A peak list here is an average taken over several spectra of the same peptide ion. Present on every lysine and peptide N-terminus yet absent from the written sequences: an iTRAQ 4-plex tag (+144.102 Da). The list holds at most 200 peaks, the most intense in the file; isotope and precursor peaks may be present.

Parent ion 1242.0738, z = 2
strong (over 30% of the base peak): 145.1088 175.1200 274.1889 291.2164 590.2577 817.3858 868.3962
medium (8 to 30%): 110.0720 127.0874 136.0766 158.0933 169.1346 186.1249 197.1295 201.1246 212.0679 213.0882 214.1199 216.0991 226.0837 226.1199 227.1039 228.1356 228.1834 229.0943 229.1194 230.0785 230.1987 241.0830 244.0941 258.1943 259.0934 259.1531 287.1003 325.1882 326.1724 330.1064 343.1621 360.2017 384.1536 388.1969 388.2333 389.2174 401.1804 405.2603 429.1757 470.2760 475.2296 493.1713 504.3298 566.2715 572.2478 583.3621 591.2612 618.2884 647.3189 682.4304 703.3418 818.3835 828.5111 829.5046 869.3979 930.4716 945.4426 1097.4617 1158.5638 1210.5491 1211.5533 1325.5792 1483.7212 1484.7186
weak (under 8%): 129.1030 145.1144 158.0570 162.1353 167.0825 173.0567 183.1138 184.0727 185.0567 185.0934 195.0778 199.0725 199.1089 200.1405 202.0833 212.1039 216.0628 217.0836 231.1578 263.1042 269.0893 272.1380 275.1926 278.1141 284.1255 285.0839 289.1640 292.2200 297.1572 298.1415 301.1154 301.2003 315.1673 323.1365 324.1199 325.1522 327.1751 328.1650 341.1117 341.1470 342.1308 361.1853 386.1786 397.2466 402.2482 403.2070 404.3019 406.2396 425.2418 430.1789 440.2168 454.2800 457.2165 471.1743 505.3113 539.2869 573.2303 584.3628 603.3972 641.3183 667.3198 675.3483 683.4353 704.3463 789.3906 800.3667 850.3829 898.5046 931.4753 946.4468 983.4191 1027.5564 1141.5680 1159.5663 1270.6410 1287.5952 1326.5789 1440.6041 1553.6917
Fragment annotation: 136.08: Imm-Y | 145.11: intact tag | 158.09: y1-NH3 | 175.12: y1 | 231.16: a1 | 259.15: b1 | 272.14: y2-NH3 | 289.16: y2 | 343.16: internal-DLN | 360.20: a2 | 386.18: y3-NH3 | 388.20: b2 | 403.21: y3 | 457.22: b3-H2O | 475.23: b3 | 566.27: y4 | 572.25: b4-H2O | 573.23: b4-NH3 | 590.26: b4 | 591.26: b4 M+1 | 667.32: y5 | 675.35: a5 | 703.34: b5 | 704.35: b5 M+1 | 789.39: a6 | 800.37: b6-NH3 | 817.39: b6 | 818.38: b6 M+1 | 850.38: y7-H2O | 868.40: y7 | 869.40: y7 M+1 | 930.47: b7 | 931.48: b7 M+1 | 983.42: y8 | 1097.46: y9 | 1210.55: y10 | 1211.55: y10 M+1 | 1325.58: y11 | 1326.58: y11 M+1 | 1440.60: y12 | 1483.72: b12-NH3 | 1484.72: b12-NH3 M+1 | 1553.69: y13
First choice: NESDLNLLDDINDSNTYNNR [secure, 99%]
Modifications: only the fixed ones
Calculated monoisotopic mass: 2482.1330 Da
Explained intensity: 38%
Residues whose order the peaks leave open: S14-N15

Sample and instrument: The origin of the sample is Plasmodium falciparum. Fragmentation | HCD.